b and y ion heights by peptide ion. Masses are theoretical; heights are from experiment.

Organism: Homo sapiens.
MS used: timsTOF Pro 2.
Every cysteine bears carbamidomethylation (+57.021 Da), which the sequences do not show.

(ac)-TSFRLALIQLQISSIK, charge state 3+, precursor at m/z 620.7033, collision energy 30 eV
mass:718.388 relInt:100 label:b6
mass:788.488 relInt:64 label:y7
mass:359.698 relInt:63 label:b6++
mass:831.472 relInt:59 label:b7
mass:324.179 relInt:54 label:b5++
mass:547.345 relInt:50 label:y5
mass:675.404 relInt:50 label:y6
mass:815.506 relInt:46 label:y14++
mass:944.556 relInt:44 label:b8
mass:647.351 relInt:43 label:b5
mass:416.240 relInt:39 label:b7++
mass:536.811 relInt:39 label:b9++
mass:347.229 relInt:38 label:y3
mass:1142.714 relInt:37 label:y10
mass:515.319 relInt:36 label:y9++
mass:916.546 relInt:34 label:y8
mass:434.261 relInt:33 label:y4
mass:713.924 relInt:33 label:b12++
mass:534.267 relInt:32 label:b4
mass:859.022 relInt:30 label:y15++
mass:1029.630 relInt:27 label:y9
mass:657.382 relInt:26 label:b11++
mass:1072.615 relInt:26 label:b9
mass:757.440 relInt:23 label:b13++
mass:458.777 relInt:20 label:y8++
mass:1185.699 relInt:14 label:b10

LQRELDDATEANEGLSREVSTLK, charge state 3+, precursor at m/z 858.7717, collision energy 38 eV
mass:1158.059 relInt:100 label:b21++
mass:545.317 relInt:97 label:y10++
mass:676.388 relInt:84 label:y6
mass:743.344 relInt:84 label:b13++
mass:1089.032 relInt:76 label:y20++
mass:1107.535 relInt:74 label:b20++
mass:361.245 relInt:72 label:y3
mass:755.405 relInt:59 label:b6
mass:448.277 relInt:47 label:y4
mass:870.432 relInt:45 label:b7
mass:1089.626 relInt:43 label:y10
mass:1218.669 relInt:35 label:y11

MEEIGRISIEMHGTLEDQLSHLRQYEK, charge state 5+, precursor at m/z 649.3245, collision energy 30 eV
mass:261.090 relInt:100 label:b2
mass:908.963 relInt:92 label:y15++
mass:773.386 relInt:84 label:y12++
mass:530.780 relInt:79 label:y8++
mass:829.928 relInt:77 label:y13++
mass:880.452 relInt:69 label:y14++
mass:977.492 relInt:63 label:y16++
mass:1029.540 relInt:56 label:b9
mass:390.133 relInt:56 label:b3
mass:836.462 relInt:51 label:y6
mass:1158.582 relInt:51 label:b10
mass:651.352 relInt:47 label:y10++
mass:1173.637 relInt:46 label:y9
mass:723.378 relInt:39 label:y5
mass:1060.553 relInt:39 label:y8
mass:973.521 relInt:35 label:y7
mass:487.264 relInt:6 label:y7++

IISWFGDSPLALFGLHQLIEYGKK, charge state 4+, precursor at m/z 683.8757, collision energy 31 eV
mass:773.443 relInt:100 label:y13++
mass:914.030 relInt:59 label:y16++
mass:1285.726 relInt:52 label:y11
mass:1043.570 relInt:42 label:y19++
mass:643.367 relInt:42 label:y11++
mass:1117.104 relInt:41 label:y20++
mass:1210.144 relInt:41 label:y21++
mass:716.901 relInt:41 label:y12++
mass:227.175 relInt:40 label:b2
mass:369.213 relInt:40 label:y6++
mass:614.856 relInt:39 label:y10++
mass:808.962 relInt:38 label:y14++
mass:558.314 relInt:36 label:y9++
mass:624.335 relInt:35 label:y5
mass:957.546 relInt:35 label:y17++
mass:1119.602 relInt:35 label:b20++
mass:332.229 relInt:34 label:y3
mass:500.287 relInt:30 label:b4
mass:819.404 relInt:30 label:b7
mass:906.436 relInt:29 label:b8
mass:978.562 relInt:29 label:y8
mass:314.207 relInt:26 label:b3
mass:495.293 relInt:23 label:y4
mass:647.355 relInt:23 label:b5
mass:704.377 relInt:16 label:b6
mass:1116.572 relInt:13 label:b10
mass:865.504 relInt:9 label:y15++

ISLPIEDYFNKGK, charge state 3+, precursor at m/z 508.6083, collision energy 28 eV
mass:605.809 relInt:100 label:y10++
mass:314.207 relInt:56 label:b3
mass:705.867 relInt:45 label:y12++
mass:411.260 relInt:45 label:b4
mass:662.351 relInt:40 label:y11++
mass:1000.473 relInt:38 label:y8
mass:332.229 relInt:28 label:y3
mass:1113.557 relInt:15 label:y9
mass:756.404 relInt:14 label:y6
mass:1210.610 relInt:9 label:y10
mass:871.431 relInt:6 label:y7

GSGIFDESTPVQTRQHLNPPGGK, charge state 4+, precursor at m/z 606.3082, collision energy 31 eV
mass:764.921 relInt:100 label:y14++
mass:410.227 relInt:96 label:y8++
mass:569.304 relInt:80 label:y6
mass:341.698 relInt:77 label:y7++
mass:455.261 relInt:74 label:y5
mass:858.961 relInt:71 label:y16++
mass:980.995 relInt:54 label:y18++
mass:923.482 relInt:52 label:y17++
mass:666.860 relInt:51 label:y12++
mass:358.208 relInt:50 label:y4
mass:1054.530 relInt:49 label:y19++
mass:315.166 relInt:42 label:b4
mass:462.235 relInt:41 label:b5
mass:261.156 relInt:40 label:y3
mass:815.445 relInt:40 label:y15++
mass:716.394 relInt:33 label:y13++
mass:682.388 relInt:24 label:y7
mass:894.384 relInt:19 label:b9

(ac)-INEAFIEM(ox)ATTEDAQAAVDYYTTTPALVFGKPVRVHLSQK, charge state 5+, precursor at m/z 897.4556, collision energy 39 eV
mass:747.949 relInt:100 label:y13++
mass:939.060 relInt:97 label:y17++
mass:1191.732 relInt:97 label:y10
mass:888.536 relInt:78 label:y16++
mass:1077.492 relInt:72 label:b9
mass:1260.684 relInt:66 label:y22++
mass:1040.107 relInt:63 label:y19++
mass:1121.639 relInt:63 label:y20++
mass:1310.218 relInt:53 label:y23++
mass:989.583 relInt:40 label:y18++
mass:612.346 relInt:40 label:y5
mass:698.415 relInt:37 label:y12++
mass:1203.171 relInt:19 label:y21++